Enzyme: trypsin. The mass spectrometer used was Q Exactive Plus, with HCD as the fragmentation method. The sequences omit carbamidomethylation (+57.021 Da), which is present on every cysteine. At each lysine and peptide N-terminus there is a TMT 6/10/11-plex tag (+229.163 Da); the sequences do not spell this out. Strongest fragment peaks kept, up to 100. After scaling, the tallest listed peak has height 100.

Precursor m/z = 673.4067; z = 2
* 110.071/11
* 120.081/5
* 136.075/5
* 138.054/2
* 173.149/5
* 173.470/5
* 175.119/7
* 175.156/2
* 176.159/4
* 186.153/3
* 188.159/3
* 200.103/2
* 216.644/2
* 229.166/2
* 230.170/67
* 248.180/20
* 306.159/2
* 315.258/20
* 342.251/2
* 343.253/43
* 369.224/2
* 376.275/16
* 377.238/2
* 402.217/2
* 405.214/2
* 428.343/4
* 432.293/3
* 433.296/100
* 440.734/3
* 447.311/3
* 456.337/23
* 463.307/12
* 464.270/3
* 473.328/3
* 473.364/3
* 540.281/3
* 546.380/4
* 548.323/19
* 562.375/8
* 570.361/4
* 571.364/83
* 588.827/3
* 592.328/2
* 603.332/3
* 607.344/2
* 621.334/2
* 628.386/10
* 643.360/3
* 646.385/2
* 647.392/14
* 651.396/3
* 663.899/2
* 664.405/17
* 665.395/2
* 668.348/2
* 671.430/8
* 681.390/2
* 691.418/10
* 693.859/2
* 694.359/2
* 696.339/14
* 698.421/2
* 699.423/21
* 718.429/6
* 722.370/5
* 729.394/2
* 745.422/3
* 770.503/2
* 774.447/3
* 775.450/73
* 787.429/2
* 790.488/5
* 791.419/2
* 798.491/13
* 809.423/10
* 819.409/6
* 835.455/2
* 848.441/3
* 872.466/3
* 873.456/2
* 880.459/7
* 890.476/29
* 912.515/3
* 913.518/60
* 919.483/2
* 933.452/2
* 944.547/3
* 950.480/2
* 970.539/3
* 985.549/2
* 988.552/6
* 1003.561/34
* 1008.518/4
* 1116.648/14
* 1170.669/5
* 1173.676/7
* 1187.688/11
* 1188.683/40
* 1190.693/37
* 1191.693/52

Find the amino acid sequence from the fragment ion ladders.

Charge 2+ and m/z 673.4067 put the neutral mass of the precursor at 1344.799 Da.

Reading the y ions from the C-terminus, with water plus a proton (19.018) as the start:
y1 376.275: +357.257 = K(+229.16)
y2 433.296: +57.021 = G
y3 548.323: +115.027 = D
y4 647.392: +99.069 = V
y5 718.429: +71.037 = A
y6 775.450: +57.021 = G
y7 890.476: +115.026 = D
y8 1003.561: +113.085 = L/I
From the final y ion to the whole peptide (MH+): 342.25 = L/I with the terminal +229.16

b ladder, read from the N-terminal end, beginning with a proton (1.007):
b1 343.253: +342.246 = L/I with the terminal +229.16
b2 456.337: +113.084 = L/I
b3 571.364: +115.027 = D
b4 628.386: +57.022 = G
b5 699.423: +71.037 = A
b6 798.491: +99.068 = V
b7 913.518: +115.027 = D
b8 970.539: +57.021 = G
What is left from the last b ion to MH+ less water: 357.26 = K(+229.16)

The matched peptide is LLDGAVDGK, calculated mass 1344.802 Da. The steps do not tell L from I, so the letters chosen there are not shown by the ladders.

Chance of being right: 0.99
What each peak is: 376.275 is y(1), 433.296 is y(2), 548.323 is y(3), 647.392 is y(4), 718.429 is y(5), 775.450 is y(6), 890.476 is y(7), 1003.561 is y(8), 343.253 is b(1), 456.337 is b(2), 571.364 is b(3), 628.386 is b(4), 699.423 is b(5), 798.491 is b(6), 913.518 is b(7), 970.539 is b(8), 872.466 is y(7)-H2O, 873.456 is y(7)-NH3, 985.549 is y(8)-H2O, 315.258 is a(1), 428.343 is a(2), 671.430 is a(5), 664.405 is precursor-H2O++, 230.170 is cleaved tag